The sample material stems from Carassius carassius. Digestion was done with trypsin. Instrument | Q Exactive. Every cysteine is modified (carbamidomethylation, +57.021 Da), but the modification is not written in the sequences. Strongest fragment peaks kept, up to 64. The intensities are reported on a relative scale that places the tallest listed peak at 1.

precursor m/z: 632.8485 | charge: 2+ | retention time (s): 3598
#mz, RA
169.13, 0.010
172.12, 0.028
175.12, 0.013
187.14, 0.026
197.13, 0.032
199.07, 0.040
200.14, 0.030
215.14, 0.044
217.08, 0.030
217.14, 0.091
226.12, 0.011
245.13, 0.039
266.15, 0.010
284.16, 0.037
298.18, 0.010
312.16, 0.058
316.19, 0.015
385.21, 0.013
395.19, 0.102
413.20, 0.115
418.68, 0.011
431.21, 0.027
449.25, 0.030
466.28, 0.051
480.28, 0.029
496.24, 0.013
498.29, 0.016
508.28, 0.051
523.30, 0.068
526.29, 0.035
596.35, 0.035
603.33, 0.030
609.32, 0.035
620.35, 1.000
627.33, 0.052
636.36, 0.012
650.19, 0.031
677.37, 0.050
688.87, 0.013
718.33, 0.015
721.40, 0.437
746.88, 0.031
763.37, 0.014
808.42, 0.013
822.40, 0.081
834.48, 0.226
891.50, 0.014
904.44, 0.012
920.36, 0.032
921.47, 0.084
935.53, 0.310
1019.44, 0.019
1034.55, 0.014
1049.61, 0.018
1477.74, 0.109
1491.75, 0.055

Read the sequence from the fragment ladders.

Precursor record: m/z 632.8485 | charge 2+ | neutral mass 1263.682 Da.

y ions: C-terminus first, starting mass water plus a proton (19.018):
y1 175.12: +156.10 = R
y? 466.28: +291.16 = possibly K + Y (order not shown)
y? 523.30: +57.02 = G
y? 620.35: +97.05 = P
y? 721.40: +101.05 = T
y? 834.48: +113.08 = L/I
y? 935.53: +101.05 = T
Delta (MH+ - last y): 329.16 = a gap (residues unknown)

Start at 1.007 (a proton) and follow the b series from the N-terminus:
b2 217.08: +216.07 = possibly D + T, or E + S (order not shown)
b4 431.21: +214.13 = possibly L/I + T (order not shown)

Across the two ladders, b 217.08 to the complement of y 935.53: 113.09 = L/I

Together the steps give {216.07}LTLTPG{291.16}R, with each open stretch written as its mass. L is written for L/I.

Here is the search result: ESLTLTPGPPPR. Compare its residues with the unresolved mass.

ES accounts for the 216.07 gap (calc. 216.075).
PPP accounts for the 291.16 gap (calc. 291.158).
Calculated mass 1263.682 Da; observed 1263.682 Da.

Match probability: 0.99
Annotation: 175.12 y_1, 466.28 y_4, 523.30 y_5, 620.35 y_6, 721.40 y_7, 834.48 y_8, 935.53 y_9, 217.08 b_2, 431.21 b_4, 449.25 y_4-NH3, 603.33 y_6-NH3, 199.07 b_2-H2O, 312.16 b_3-H2O, 413.20 b_4-H2O, 526.29 b_5-H2O, 627.33 b_6-H2O, 187.14 internal LT-CO, 197.13 internal LT-H2O, 215.14 internal LT, 298.18 internal TLT-H2O, 316.19 internal TLT